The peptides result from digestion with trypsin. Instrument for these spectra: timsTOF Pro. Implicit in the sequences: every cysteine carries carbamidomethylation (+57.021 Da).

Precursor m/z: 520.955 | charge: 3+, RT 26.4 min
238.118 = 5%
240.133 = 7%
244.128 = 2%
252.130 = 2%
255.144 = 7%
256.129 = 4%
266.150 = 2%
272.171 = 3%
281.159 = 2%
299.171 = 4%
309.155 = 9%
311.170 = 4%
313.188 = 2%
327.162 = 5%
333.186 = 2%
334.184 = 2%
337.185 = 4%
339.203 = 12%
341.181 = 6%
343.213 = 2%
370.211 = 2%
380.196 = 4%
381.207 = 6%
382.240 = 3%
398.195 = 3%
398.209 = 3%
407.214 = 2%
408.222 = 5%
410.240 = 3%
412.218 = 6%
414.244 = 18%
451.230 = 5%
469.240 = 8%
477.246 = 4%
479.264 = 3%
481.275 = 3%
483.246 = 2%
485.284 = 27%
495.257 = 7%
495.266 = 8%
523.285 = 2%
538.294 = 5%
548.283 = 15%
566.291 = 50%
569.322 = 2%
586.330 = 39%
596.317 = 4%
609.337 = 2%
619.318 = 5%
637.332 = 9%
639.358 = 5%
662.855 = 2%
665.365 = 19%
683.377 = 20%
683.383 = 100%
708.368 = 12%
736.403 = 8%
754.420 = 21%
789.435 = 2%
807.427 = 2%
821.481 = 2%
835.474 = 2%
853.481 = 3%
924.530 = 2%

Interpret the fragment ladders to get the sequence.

The neutral mass calculated from the precursor m/z 520.955 and charge 3+ is 1559.843 Da.

y series (read from the C-terminus; start 19.018, water plus a proton):
y2 272.171: +253.153 = maybe P + R; order not shown
y3 343.213: +71.042 = A
y4 414.244: +71.031 = A
y5 485.284: +71.040 = A
y6 586.330: +101.046 = T
y7 683.383: +97.053 = P
y8 754.420: +71.037 = A
y9 853.481: +99.061 = V
y10 924.530: +71.049 = A
How far from the last y ion to MH+? 636.32 = an unassigned stretch

The b series goes from the N-terminus, and its starting value is a proton (1.007):
b ion 240.133: +239.126 = an unassigned stretch
b ion 311.170: +71.037 = A
b ion 398.209: +87.039 = S
b ion 469.240: +71.031 = A
b ion 566.291: +97.051 = P
b ion 637.332: +71.041 = A
b ion 708.368: +71.036 = A
b ion 807.427: +99.059 = V

Result: {239.126}ASAPAAVAPTAAA{253.153}, incomplete where a mass is shown.

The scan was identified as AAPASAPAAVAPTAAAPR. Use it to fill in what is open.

The gap of 239.126 is AAP, calculated 239.127.
The gap of 253.153 is PR, calculated 253.154.
Its calculated mass is 1559.842 Da, and the precursor gives 1559.843.

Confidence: secure
Assigned peaks:
y2 272.171
y3 343.213
y4 414.244
y5 485.284
y6 586.330
y7 683.383
y8 754.420
y9 853.481
y10 924.530
b3 240.133
b4 311.170
b5 398.209
b6 469.240
b7 566.291
b8 637.332
b9 708.368
b10 807.427
y2-NH3 255.144
y7-H2O 665.365
y7-H2O 2+ 333.186
y8-H2O 736.403
y9-H2O 835.474
y12-NH3 2+ 538.294
b5-H2O 380.196
b6-H2O 451.230
b7-H2O 548.283
b8-H2O 619.318
b10-H2O 789.435
a5 370.211
a8 609.337
int PAS-H2O 238.118
int TAA 244.128
int PAS 256.129
int AAVA 313.188
int PAAV 339.203
int APTA 341.181
int PAAVA 410.240
int PTAAA 412.218
int PASAPA 495.257